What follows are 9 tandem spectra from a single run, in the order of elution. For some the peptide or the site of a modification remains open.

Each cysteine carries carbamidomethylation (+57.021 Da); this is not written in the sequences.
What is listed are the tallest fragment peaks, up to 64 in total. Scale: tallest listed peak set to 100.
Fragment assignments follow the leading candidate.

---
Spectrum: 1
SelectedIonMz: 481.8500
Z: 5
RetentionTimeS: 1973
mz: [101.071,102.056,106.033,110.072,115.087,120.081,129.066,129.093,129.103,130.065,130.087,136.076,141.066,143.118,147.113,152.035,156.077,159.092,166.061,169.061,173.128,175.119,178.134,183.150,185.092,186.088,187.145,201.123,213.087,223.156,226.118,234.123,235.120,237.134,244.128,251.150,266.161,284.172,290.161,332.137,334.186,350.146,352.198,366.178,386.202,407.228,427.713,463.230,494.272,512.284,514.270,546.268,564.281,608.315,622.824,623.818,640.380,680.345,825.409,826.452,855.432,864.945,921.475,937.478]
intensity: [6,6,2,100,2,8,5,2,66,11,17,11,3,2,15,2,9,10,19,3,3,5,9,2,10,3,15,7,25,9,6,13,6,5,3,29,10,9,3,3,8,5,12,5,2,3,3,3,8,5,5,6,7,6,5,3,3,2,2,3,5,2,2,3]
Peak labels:
y1	147.113
y2	284.172
y4	512.284
y5	640.380
y6	826.452
b3	352.198
b5	564.281
y1-H2O	129.103
y1-NH3	130.087
y2-H2O	266.161
y4-H2O	494.272
y14-H2O 2+	855.432
b3-H2O	334.186
b5-H2O	546.268
a2	187.145
int(HPD)	350.146
int(EVH)	366.178
int(KEQ)	386.202
int(LHPD)	463.230
Q immonium	101.071
E immonium	102.056
H immonium	110.072
W immonium	159.092
Peptide call: TLHPDLGTDKDKEQWKEVHK as its M+1 isotope 0.60; TLHPDLGTDKDKEQ[Deamidated]WKEVHK 0.30
The 1 Da shift has two readings: isotope or deamidation.
Taxon: Homo sapiens | Observed mass: 2404.214 Da (M+1 peak)

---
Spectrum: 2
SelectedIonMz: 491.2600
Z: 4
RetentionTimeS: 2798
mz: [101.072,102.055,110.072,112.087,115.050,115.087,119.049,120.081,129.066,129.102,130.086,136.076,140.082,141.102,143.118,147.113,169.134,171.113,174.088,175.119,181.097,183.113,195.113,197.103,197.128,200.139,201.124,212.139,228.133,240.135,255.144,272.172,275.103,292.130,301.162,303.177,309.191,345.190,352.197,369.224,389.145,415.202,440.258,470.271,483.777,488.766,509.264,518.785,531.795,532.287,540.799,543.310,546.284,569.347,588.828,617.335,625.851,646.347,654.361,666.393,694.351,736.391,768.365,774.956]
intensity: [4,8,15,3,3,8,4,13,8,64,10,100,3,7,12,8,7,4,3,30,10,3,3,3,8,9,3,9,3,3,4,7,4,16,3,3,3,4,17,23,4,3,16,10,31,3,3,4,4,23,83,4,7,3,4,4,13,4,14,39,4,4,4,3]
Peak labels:
y1	175.119
y2	272.172
y3	369.224
y4	470.271
y6	666.393
y8 2+	440.258
y9 2+	483.777
y10 2+	540.799
y12 2+	625.851
y13 2+	654.361
b2	200.139
y2-NH3	255.144
y3-NH3	352.197
y10-H2O 2+	531.795
y10-NH3 2+	532.287
y11-NH3 2+	588.828
y12-NH3 2+	617.335
b2-NH3	183.113
b3-H2O	345.190
int(GG)	115.050
int(GL-CO)	143.118
int(PV-CO)	169.134
int(GL)	171.113
int(PP)	195.113
int(PV)	197.128
int(VT)	201.124
int(LN)	228.133
int(SGR)	301.162
int(NSGR)	415.202
R-NH3 immonium	112.087
Y immonium	136.076
Peptide call: AKYQ[Deamidated]YGGLNSGRPVTPPR 0.80; AKYQYGGLNSGRPVTPPR as its M+1 isotope 0.20
The 1 Da shift has two readings: isotope or deamidation.
Taxon: Homo sapiens | Observed mass: 1961.011 Da

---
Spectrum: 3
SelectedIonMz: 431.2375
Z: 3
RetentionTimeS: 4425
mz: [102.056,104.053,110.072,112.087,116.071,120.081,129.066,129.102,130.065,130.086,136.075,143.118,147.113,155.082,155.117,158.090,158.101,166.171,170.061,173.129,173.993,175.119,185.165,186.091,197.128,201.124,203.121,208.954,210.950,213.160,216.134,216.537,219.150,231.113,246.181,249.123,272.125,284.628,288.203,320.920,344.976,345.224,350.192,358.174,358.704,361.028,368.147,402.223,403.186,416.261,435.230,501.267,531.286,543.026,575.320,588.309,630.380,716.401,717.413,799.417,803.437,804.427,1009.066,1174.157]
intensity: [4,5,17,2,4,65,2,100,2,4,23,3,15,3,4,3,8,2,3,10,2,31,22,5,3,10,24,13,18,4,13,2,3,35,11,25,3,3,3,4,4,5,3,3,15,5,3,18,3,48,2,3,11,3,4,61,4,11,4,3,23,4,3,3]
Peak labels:
y1	175.119
y2	288.203
y3	345.224
y4	416.261
y5	531.286
y6	588.309
y7	716.401
y7 2+	358.704
y8	803.437
y8 2+	402.223
y1-NH3	158.090
y7-NH3 2+	350.192
b3-H2O	358.174
a1	102.056
a2	249.123
int(AG)	129.066
int(LS-CO)	173.129
int(VL-CO)	185.165
int(LS)	201.124
int(VL)	213.160
int(SK)	216.134
R-NH3 immonium	112.087
F immonium	120.081
Peptide call: EFVLSKGDAGLR 0.99
Molecular formula: C57H94N16O18 | Bond coverage: 8 of 11 | Taxon: Homo sapiens | Observed mass: 1290.691 Da

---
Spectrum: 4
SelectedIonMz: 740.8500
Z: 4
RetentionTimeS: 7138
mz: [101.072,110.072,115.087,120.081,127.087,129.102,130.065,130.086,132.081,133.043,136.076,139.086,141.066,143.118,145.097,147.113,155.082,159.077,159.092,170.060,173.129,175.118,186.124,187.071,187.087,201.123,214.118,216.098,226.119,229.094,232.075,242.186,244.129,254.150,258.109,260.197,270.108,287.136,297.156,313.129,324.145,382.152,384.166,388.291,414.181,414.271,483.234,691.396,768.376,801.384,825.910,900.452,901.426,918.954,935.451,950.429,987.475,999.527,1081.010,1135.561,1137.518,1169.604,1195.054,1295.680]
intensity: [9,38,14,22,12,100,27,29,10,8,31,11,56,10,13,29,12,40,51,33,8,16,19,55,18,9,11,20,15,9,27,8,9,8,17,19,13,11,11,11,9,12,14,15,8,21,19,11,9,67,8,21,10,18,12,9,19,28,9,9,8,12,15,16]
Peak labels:
y1	147.113
y2	260.197
y3	388.291
y6	691.396
y14 2+	825.910
y15 2+	918.954
y16 2+	987.475
y22 3+	901.426
b2	187.071
b3	258.109
y1-H2O	129.102
y1-NH3	130.086
y2-H2O	242.186
a2	159.077
int(ATN)	287.136
H immonium	110.072
W immonium	159.092
Peptide call: ADATNVNNWHWTERDASNWSTDKLK as its M+1 isotope 0.75; ADATNVN[Deamidated]NWHWTERDASNWSTDKLK 0.05; ADATNVNN[Deamidated]WHWTERDASNWSTDKLK 0.05
Taxon: Homo sapiens | Observed mass: 2959.371 Da (M+1 peak)

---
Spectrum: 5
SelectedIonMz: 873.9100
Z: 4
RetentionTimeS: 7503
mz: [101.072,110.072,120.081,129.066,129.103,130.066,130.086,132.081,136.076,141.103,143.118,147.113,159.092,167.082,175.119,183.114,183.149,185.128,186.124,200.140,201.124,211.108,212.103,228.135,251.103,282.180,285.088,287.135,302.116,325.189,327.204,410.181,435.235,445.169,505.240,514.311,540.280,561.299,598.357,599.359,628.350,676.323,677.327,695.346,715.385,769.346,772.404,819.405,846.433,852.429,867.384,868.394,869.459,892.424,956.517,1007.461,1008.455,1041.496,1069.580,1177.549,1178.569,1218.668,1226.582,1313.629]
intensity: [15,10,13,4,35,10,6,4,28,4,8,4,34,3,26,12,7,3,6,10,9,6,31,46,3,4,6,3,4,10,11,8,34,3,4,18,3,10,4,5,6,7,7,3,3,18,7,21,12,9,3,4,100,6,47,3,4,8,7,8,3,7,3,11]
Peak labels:
y1	175.119
y4	514.311
y5	628.350
y6	715.385
y7	772.404
y8	869.459
y8 2+	435.235
y12	1226.582
y13	1313.629
y16 2+	819.405
b2	228.135
b3	327.204
y8-NH3	852.429
b2-NH3	211.108
a2	200.140
int(LS-H2O)	183.114
int(LS)	201.124
int(NP)	212.103
int(WD)	302.116
int(PNL)	325.189
int(FKND)	505.240
Q immonium	101.072
F immonium	120.081
Y immonium	136.076
W immonium	159.092
Peptide call: LNVFKNDQDTWDYTNPNLSGQGDPGSNPNKR as its M+1 isotope 0.75; LNVFKN[Deamidated]DQDTWDYTNPNLSGQGDPGSNPNKR 0.05; LNVFKNDQDTWDYTN[Deamidated]PNLSGQGDPGSNPNKR 0.05
Taxon: Homo sapiens | Observed mass: 3491.611 Da (M+1 peak)

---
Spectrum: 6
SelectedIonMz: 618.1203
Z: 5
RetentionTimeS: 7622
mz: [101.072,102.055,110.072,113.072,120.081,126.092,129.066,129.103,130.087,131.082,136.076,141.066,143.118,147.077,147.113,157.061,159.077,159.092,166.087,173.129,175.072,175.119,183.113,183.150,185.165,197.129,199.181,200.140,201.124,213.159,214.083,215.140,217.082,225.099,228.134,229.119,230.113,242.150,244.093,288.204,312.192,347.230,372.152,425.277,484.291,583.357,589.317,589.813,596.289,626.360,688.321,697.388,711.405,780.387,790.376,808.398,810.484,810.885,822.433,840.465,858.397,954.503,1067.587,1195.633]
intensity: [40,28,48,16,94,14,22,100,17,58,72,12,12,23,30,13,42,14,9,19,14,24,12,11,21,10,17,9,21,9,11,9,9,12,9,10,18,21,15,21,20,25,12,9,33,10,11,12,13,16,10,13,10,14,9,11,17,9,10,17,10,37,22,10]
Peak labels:
y1	147.113
y3	347.230
y4	484.291
y5	583.357
y7	840.465
y8	954.503
y9	1067.587
y10	1195.633
y15 3+	589.317
b2	159.077
y1-H2O	129.103
y1-NH3	130.087
y10-NH3 2+	589.813
b2-H2O	141.066
b5-H2O	372.152
a2	131.082
Q immonium	101.072
E immonium	102.055
H immonium	110.072
Peptide call: ASSSGSASKSDKDLETQVIQLNEQVHSLK 0.90
Molecular formula: C128H216N38O50 | Bond coverage: 10 of 28 | Taxon: Homo sapiens | Observed mass: 3085.565 Da

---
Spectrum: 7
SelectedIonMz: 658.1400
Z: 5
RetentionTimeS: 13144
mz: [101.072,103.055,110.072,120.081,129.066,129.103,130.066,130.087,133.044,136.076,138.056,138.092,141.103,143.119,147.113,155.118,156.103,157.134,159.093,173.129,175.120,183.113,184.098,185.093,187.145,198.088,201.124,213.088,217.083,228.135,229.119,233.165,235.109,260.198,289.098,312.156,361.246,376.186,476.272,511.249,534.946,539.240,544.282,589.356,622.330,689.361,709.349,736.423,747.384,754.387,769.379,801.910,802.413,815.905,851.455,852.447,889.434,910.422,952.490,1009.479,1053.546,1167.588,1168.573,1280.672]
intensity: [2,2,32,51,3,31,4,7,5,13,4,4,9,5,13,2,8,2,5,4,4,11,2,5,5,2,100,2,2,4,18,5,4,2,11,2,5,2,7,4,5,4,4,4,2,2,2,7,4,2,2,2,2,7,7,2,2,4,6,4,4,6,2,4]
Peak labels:
y1	147.113
y2	260.198
y3	361.246
y4	476.272
y5	589.356
y6	736.423
y7	851.455
y8	952.490
y9	1053.546
y10	1167.588
y11	1280.672
b2	229.119
y1-H2O	129.103
y1-NH3	130.087
a2	201.124
int(AG-CO)	101.072
int(AG)	129.066
int(TD)	217.083
int(LN)	228.135
int(AGC)	289.098
int(DFL)	376.186
H immonium	110.072
F immonium	120.081
C(cam) immonium	133.044
Peptide call: DLAGCIHGLSNVKLNEHFLNTTDFLDTIK as its M+1 isotope 0.85
Molecular formula: C145H229N39O46S | Bond coverage: 12 of 28 | Taxon: Homo sapiens | Observed mass: 3285.664 Da (M+1 peak)

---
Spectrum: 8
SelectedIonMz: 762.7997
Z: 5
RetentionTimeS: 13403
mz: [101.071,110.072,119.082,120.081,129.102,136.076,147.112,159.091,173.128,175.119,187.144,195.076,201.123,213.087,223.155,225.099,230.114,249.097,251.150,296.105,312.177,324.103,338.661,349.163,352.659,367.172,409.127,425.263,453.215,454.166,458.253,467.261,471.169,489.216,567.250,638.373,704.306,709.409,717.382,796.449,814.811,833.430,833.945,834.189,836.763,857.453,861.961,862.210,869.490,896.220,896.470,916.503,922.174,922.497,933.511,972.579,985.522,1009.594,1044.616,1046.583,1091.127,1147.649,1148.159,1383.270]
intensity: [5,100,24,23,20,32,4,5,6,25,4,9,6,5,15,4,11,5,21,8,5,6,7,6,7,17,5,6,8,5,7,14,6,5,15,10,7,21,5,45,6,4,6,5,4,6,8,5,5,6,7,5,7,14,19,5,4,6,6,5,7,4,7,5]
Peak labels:
y1	175.119
y2	312.177
y3	425.263
y5	638.373
y6	709.409
y7	796.449
y8	933.511
y8 2+	467.261
y9	1046.583
y17 2+	1009.594
y18 2+	1091.127
y19 2+	1147.649
y22 3+	922.174
b2	230.114
b3	367.172
y8-H2O 2+	458.253
b2-NH3	213.087
b3-H2O	349.163
int(LS-CO)	173.128
int(LS)	201.123
int(HL-CO)	223.155
int(HS)	225.099
int(HL)	251.150
int(CY-CO)	296.105
int(CY)	324.103
int(SNDH)	454.166
int(CYF)	471.169
Q immonium	101.071
H immonium	110.072
F immonium	120.081
Y immonium	136.076
y19 2+ 13C	1148.159
Peptide call: TQHLSNDHICYFLYQILRGLKYIHSANVLHR 0.90
Molecular formula: C173H265N51O45S | Bond coverage: 14 of 30 | Taxon: Homo sapiens | Observed mass: 3808.962 Da

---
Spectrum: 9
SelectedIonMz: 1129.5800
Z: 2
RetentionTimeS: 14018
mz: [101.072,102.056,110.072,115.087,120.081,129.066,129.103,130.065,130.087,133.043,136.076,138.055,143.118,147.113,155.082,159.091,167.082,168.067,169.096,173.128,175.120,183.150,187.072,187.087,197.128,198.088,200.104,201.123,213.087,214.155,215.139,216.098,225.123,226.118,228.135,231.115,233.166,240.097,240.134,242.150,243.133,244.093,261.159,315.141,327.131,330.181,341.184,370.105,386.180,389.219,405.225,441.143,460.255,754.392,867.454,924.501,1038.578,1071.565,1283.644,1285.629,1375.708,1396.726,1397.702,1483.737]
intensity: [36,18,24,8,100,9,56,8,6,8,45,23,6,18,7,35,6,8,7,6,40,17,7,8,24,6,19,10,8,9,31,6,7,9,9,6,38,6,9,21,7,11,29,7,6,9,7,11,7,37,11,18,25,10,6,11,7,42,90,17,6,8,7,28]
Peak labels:
y1	175.120
y3	405.225
y6	754.392
y8	924.501
y11	1283.644
y12	1396.726
y13	1483.737
b2	261.159
b3	389.219
b4	460.255
b9	1071.565
a2	233.166
int(SL-CO)	173.128
int(QS-H2O)	198.088
int(QA)	200.104
int(SL)	201.123
int(PD)	213.087
int(IQ-CO)	214.155
int(QS)	216.098
int(VM)	231.115
int(IQ)	242.150
int(QAW)	386.180
Q immonium	101.072
F immonium	120.081
Y immonium	136.076
W immonium	159.091
Peptide call: FIQAWQSLPDFGISYVMVR as its M+1 isotope 0.90
Molecular formula: C107H157N25O27S | Bond coverage: 11 of 18 | Taxon: Homo sapiens | Observed mass: 2257.145 Da (M+1 peak)

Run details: The sample originates from Homo sapiens. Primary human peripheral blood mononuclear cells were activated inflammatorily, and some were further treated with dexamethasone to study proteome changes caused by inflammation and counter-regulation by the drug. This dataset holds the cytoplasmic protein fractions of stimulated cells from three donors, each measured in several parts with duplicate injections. Conditions of this sample: material: peripheral blood mononuclear cells; treatment: inflammatory stimulation; extract: cytoplasmic protein fraction; method: Q Exactive, shotgun LC-MS/MS. The sample was digested using trypsin. The spectra were recorded with HCD fragmentation.